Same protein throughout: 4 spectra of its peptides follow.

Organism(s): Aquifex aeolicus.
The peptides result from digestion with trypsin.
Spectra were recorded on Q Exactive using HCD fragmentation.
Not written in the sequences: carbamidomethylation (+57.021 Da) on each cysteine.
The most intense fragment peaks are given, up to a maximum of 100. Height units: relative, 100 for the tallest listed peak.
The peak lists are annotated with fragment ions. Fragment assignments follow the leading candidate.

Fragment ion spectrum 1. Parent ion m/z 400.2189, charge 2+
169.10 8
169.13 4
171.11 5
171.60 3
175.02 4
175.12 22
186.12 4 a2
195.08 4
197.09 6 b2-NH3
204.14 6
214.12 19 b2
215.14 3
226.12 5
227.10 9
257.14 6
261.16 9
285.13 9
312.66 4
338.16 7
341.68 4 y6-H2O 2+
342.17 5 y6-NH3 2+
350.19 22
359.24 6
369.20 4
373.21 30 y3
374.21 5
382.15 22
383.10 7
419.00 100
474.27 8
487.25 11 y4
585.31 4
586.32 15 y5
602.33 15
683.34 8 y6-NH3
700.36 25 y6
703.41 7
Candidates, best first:
- VNVNPEK 0.99

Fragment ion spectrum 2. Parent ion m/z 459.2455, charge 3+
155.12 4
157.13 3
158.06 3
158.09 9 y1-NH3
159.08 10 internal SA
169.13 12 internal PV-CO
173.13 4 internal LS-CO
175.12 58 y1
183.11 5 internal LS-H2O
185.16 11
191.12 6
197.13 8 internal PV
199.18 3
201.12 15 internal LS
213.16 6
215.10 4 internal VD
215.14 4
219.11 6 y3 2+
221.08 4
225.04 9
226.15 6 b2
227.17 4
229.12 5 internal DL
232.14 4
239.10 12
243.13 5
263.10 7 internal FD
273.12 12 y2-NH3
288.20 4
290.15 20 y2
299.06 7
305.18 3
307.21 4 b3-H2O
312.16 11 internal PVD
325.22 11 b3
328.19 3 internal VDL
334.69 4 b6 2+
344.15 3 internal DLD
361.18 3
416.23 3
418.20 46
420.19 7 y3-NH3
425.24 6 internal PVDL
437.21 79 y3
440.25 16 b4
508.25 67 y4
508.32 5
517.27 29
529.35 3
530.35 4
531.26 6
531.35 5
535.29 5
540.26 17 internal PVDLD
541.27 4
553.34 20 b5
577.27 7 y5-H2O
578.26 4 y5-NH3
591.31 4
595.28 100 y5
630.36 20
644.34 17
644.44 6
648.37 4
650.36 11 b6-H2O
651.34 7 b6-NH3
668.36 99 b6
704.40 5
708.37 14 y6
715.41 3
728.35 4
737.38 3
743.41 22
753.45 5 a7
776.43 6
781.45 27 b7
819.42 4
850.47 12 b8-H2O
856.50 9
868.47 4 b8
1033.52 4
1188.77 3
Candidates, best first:
- KPVDLDLSAFDR 0.99
Looks chimeric with: ATDAQIGALVMGTK (3+), giving 305.18 is y3; 535.29 is y5; 648.37 is y6; 776.43 is y8

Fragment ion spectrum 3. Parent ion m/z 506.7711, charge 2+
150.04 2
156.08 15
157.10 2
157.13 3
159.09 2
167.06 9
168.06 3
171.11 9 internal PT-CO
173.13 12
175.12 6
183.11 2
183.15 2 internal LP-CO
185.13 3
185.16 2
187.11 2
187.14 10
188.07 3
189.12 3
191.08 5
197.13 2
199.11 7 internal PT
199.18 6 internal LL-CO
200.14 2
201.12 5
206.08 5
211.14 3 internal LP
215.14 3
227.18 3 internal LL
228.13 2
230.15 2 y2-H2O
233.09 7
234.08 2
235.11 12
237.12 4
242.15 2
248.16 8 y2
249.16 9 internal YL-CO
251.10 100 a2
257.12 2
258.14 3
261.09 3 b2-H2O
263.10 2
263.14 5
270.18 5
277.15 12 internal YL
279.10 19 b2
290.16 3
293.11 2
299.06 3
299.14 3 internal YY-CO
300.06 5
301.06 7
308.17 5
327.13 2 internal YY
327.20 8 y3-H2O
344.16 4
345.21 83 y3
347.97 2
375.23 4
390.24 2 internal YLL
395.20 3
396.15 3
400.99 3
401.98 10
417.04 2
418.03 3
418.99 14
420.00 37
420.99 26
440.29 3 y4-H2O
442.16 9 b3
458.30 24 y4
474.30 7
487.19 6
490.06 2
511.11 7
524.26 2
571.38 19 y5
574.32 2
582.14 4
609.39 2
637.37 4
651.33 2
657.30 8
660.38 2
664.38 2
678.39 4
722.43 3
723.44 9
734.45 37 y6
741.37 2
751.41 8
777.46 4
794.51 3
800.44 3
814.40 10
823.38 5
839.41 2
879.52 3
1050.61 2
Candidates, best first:
- DYYLLPTK 0.99

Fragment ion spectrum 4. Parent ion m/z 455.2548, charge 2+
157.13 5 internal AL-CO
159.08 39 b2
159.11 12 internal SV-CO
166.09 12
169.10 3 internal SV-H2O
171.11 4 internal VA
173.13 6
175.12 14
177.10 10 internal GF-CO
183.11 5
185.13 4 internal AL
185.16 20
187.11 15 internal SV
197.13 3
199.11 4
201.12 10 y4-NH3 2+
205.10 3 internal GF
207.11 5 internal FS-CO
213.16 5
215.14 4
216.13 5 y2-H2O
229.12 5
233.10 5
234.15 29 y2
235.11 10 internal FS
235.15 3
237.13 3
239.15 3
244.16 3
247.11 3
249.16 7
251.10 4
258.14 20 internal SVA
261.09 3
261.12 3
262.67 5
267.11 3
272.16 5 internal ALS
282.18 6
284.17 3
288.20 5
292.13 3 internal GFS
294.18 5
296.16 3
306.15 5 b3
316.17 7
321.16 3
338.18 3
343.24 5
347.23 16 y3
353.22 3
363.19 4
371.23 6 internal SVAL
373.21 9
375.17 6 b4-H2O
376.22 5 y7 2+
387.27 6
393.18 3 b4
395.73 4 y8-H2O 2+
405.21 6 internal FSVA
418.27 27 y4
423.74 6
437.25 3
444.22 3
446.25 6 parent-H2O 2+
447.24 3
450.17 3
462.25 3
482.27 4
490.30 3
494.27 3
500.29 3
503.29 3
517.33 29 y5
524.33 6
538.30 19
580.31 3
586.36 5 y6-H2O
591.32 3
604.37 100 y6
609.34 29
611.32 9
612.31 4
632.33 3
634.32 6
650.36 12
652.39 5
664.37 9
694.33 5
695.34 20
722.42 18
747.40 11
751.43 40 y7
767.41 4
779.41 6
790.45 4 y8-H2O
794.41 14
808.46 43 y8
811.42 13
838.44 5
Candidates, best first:
- TGFSVALSK 0.99

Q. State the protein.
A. Outer membrane protein assembly factor BamA (omp, O67326).

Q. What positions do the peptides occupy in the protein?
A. VNVNPEK (353-359), KPVDLDLSAFDR (506-517), TGFSVALSK (529-537), DYYLLPTK (589-596).

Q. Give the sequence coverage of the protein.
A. Covered: 36 of 778 residues = 5%.